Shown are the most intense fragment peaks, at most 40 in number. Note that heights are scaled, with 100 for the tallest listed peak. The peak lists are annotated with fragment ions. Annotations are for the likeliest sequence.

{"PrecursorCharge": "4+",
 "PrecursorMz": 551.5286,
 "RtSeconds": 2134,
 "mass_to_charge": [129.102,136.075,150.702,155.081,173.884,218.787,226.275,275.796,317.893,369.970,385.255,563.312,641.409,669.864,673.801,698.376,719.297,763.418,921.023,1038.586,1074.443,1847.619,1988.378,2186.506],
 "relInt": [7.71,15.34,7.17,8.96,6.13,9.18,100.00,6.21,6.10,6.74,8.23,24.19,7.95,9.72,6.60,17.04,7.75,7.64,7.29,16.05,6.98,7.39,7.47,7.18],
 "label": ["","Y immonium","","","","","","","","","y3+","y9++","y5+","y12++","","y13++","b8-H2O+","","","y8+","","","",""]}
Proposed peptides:
- TSYSGSPGAGGGVSPYHQKPLR [90%]
Mods: none; Monoisotopic mass: 2202.0818 Da; Error: +1.6 ppm; Explained intensity: 34%; Backbone bonds with an ion: 6 of 21; From protein: Uncharacterized protein (CHLRE_07g350350v5, A8IU61); Organism: Chlamydomonas reinhardtii; Observed mass: 2202.085 Da; Residues the ladder does not order: T1-A9, G11-V13, P15-H17, Q18-K19, P20-R22

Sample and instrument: Species listed for the study: Synechocystis sp. PCC 6803 and Chlamydomonas reinhardtii. Recorded for this sample: extract: co-immunoprecipitation eluate, in-gel trypsin digest. The protein sample was treated with trypsin for digestion. The fragments were produced by HCD.